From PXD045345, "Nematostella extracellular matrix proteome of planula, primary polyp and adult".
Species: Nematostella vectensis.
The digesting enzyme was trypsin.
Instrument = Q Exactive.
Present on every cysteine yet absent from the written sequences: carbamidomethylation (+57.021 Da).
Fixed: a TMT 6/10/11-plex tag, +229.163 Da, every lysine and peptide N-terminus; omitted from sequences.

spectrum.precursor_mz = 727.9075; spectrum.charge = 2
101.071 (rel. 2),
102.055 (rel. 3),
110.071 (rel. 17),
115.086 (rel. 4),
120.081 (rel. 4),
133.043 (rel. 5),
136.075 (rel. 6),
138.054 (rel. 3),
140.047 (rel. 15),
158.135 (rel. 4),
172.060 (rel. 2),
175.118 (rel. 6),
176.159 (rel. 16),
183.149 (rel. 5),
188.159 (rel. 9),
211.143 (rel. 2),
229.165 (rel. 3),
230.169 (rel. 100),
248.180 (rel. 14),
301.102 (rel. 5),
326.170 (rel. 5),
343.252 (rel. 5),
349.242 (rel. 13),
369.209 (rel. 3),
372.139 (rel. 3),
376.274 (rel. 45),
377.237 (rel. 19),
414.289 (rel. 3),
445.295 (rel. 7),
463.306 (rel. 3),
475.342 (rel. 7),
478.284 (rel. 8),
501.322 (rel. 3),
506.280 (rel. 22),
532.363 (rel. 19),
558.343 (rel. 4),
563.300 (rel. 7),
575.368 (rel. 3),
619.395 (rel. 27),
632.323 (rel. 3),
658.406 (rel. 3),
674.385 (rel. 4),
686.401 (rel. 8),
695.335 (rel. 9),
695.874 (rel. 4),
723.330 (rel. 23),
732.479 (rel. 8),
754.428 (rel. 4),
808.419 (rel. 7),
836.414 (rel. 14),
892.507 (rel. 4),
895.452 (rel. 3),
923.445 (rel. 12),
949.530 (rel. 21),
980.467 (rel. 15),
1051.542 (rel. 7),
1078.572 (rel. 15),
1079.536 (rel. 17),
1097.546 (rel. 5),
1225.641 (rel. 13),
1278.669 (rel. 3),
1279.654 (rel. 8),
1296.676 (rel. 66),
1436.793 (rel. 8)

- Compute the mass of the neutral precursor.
  In daltons, 1453.800, from (m/z − 1.00728) × 2.

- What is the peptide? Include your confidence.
  FEGCISGVK (near certain, 99%)

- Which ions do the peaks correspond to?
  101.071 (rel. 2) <?>,
102.055 (rel. 3) <imm(E)>,
110.071 (rel. 17) <?>,
115.086 (rel. 4) <?>,
120.081 (rel. 4) <imm(F)>,
133.043 (rel. 5) <imm(C(cam))>,
136.075 (rel. 6) <?>,
138.054 (rel. 3) <?>,
140.047 (rel. 15) <?>,
158.135 (rel. 4) <?>,
172.060 (rel. 2) <?>,
175.118 (rel. 6) <?>,
176.159 (rel. 16) <?>,
183.149 (rel. 5) <?>,
188.159 (rel. 9) <?>,
211.143 (rel. 2) <?>,
229.165 (rel. 3) <?>,
230.169 (rel. 100) <intact tag>,
248.180 (rel. 14) <?>,
301.102 (rel. 5) <?>,
326.170 (rel. 5) <?>,
343.252 (rel. 5) <?>,
349.242 (rel. 13) <a1>,
369.209 (rel. 3) <?>,
372.139 (rel. 3) <?>,
376.274 (rel. 45) <y1>,
377.237 (rel. 19) <b1>,
414.289 (rel. 3) <?>,
445.295 (rel. 7) <?>,
463.306 (rel. 3) <?>,
475.342 (rel. 7) <y2>,
478.284 (rel. 8) <a2>,
501.322 (rel. 3) <?>,
506.280 (rel. 22) <b2>,
532.363 (rel. 19) <y3>,
558.343 (rel. 4) <?>,
563.300 (rel. 7) <b3>,
575.368 (rel. 3) <?>,
619.395 (rel. 27) <y4>,
632.323 (rel. 3) <?>,
658.406 (rel. 3) <?>,
674.385 (rel. 4) <?>,
686.401 (rel. 8) <?>,
695.335 (rel. 9) <a4>,
695.874 (rel. 4) <?>,
723.330 (rel. 23) <b4>,
732.479 (rel. 8) <y5>,
754.428 (rel. 4) <?>,
808.419 (rel. 7) <a5>,
836.414 (rel. 14) <b5>,
892.507 (rel. 4) <y6>,
895.452 (rel. 3) <a6>,
923.445 (rel. 12) <b6>,
949.530 (rel. 21) <y7>,
980.467 (rel. 15) <b7>,
1051.542 (rel. 7) <a8>,
1078.572 (rel. 15) <y8>,
1079.536 (rel. 17) <b8>,
1097.546 (rel. 5) <?>,
1225.641 (rel. 13) <?>,
1278.669 (rel. 3) <?>,
1279.654 (rel. 8) <?>,
1296.676 (rel. 66) <?>,
1436.793 (rel. 8) <?>

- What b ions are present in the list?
  b1, b2, b3, b4, b5, b6, b7 and b8.

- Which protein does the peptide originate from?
  Neurexin-4 (NEMVEDRAFT_v1g240263, A7RRW5), residues 1021 to 1029.

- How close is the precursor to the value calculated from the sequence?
  With a calculated m/z of 727.9075, the error comes to 0.0 ppm.

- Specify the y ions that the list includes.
  y1, y2, y3, y4, y5, y6, y7 and y8.